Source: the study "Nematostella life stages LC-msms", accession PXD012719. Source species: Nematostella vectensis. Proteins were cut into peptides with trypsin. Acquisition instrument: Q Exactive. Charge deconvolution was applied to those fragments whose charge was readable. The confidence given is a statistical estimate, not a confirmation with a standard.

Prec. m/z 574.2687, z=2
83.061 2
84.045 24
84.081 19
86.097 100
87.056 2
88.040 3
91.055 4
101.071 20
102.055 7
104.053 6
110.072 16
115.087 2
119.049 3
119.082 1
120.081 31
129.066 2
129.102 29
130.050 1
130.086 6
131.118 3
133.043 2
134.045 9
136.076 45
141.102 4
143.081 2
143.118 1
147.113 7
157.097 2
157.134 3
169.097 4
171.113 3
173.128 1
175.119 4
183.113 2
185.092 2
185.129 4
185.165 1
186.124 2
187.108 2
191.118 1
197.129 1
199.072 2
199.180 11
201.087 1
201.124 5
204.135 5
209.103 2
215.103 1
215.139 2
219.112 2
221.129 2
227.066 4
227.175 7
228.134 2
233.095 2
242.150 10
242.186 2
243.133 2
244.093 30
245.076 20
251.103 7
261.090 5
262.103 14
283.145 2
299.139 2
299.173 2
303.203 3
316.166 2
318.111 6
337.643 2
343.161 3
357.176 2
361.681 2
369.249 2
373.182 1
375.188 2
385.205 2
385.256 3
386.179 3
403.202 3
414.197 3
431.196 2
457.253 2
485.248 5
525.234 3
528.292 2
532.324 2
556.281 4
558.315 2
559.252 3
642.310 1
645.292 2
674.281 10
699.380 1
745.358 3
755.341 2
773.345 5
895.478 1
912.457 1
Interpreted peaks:
134.045	y1
262.103	y2
375.188	y3
261.090	b2
318.111	b3
431.196	b4
559.252	b5
674.281	b6
773.345	b7
244.093	y2-H2O
245.076	y2-NH3
357.176	y3-H2O
755.341	b7-H2O
233.095	a2
403.202	a4
745.358	a7
299.173	GLQ internal
343.161	QDV internal
414.197	GLQD internal
84.045	Imm-E-H2O
86.097	Imm-L/I
88.040	Imm-D
101.071	Imm-Q
102.055	Imm-E
104.053	Imm-M
Candidate: MEGLQDVIQD, probability 99%
PTMs: none; Molecular formula: C47H78N12O19S; Calculated mass: 1146.5227 Da; Mass error: +0.1 ppm; Cleavages seen: 8 of 9; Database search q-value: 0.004; From protein: Vitellogenin (NEMVEDRAFT_v1g205229, A7S177); Position in protein: 768-777; Species: Nematostella vectensis